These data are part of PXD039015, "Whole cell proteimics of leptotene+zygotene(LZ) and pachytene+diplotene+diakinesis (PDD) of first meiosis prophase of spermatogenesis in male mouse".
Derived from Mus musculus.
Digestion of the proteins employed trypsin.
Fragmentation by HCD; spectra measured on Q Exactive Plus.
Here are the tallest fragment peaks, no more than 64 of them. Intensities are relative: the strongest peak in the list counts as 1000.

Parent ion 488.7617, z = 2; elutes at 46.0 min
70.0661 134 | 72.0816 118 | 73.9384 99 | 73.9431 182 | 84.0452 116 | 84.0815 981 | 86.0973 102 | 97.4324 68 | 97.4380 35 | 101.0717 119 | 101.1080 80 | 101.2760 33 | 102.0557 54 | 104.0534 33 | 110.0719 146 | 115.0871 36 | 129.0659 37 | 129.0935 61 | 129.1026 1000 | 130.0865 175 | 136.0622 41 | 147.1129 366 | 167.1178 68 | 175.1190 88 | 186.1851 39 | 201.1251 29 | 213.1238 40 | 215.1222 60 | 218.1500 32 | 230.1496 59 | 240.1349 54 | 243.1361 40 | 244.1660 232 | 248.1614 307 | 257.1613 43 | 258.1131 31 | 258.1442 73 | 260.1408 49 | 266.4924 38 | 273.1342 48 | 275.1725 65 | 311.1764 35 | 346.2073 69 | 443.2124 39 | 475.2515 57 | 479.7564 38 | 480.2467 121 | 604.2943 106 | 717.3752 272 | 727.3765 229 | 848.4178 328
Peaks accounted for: 129.1026 -> y1-H2O, 84.0815 -> imm(K-NH3), 147.1129 -> y1, 848.4178 -> y7, 717.3752 -> y6, 130.0865 -> y1-NH3, 480.2467 -> precursor-NH3++, 101.0717 -> imm(Q), 84.0452 -> imm(E-H2O), 604.2943 -> y5, 86.0973 -> imm(L/I), 101.1080 -> a1, 258.1442 -> y2-NH3, 346.2073 -> y3, 275.1725 -> y2, 475.2515 -> y4, 102.0557 -> imm(E), 260.1408 -> b2, 257.1613 -> y2-H2O, 443.2124 -> int. LEEA, 479.7564 -> precursor-H2O++, 104.0534 -> imm(M)
Candidates:
1. KMLEEAQK 99%
Chemical formula: C41H73N11O14S | Error: +3.0 ppm | Intensity explained: 64% | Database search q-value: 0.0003 | From protein: Lymphocyte-specific helicase (Hells, Q60848) | Taxon: Mus musculus | Precursor neutral mass: 975.509 Da